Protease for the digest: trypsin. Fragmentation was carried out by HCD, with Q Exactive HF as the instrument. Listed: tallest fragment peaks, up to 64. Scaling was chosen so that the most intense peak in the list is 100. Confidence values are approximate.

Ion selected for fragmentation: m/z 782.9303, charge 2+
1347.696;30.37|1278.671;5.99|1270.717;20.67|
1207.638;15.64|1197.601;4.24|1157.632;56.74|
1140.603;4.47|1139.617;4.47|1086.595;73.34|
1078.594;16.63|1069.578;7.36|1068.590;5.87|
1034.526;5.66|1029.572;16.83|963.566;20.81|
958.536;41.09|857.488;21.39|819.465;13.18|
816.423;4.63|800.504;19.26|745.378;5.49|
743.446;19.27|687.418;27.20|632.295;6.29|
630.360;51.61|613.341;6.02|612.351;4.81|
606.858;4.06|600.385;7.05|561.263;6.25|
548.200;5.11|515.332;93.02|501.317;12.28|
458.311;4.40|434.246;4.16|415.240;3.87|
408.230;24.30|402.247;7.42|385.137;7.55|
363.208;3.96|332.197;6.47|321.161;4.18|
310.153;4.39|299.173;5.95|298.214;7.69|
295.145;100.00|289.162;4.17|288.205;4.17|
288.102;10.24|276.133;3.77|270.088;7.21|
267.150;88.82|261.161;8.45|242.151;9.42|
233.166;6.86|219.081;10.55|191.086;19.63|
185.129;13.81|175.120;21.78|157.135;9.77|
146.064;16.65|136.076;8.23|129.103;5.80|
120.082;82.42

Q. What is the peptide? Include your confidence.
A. {"FFLAGATNLN(deam)GGLLR": "near certain, 99%"}

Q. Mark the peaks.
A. 120.082 immonium F | 157.135 int(LA-CO) | 175.120 y1 | 185.129 int(LA) | 233.166 int(FL-CO) | 242.151 int(LAG) | 261.161 int(FL) | 267.150 a2 | 288.205 y2 | 295.145 b2 | 332.197 int(FLA) | 408.230 b3 | 458.311 y4 | 515.332 y5 | 630.360 y6 | 743.446 y7 | 857.488 y8 | 958.536 y9 | 1029.572 y10 | 1068.590 y11-H2O | 1069.578 y11-NH3 | 1086.595 y11 | 1139.617 y12-H2O | 1140.603 y12-NH3 | 1157.632 y12 | 1270.717 y13

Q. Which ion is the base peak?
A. The peak at m/z 295.145 comes from b2, that is, the first 2 residues (FF), charge 1+.

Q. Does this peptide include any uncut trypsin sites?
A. There are none.

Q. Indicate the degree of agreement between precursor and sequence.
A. Referenced to the computed m/z of 782.9277, the error is +3.3 ppm.

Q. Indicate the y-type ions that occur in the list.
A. y1, y2, y4, y5, y6, y7, y8, y9, y10, y11, y12 and y13.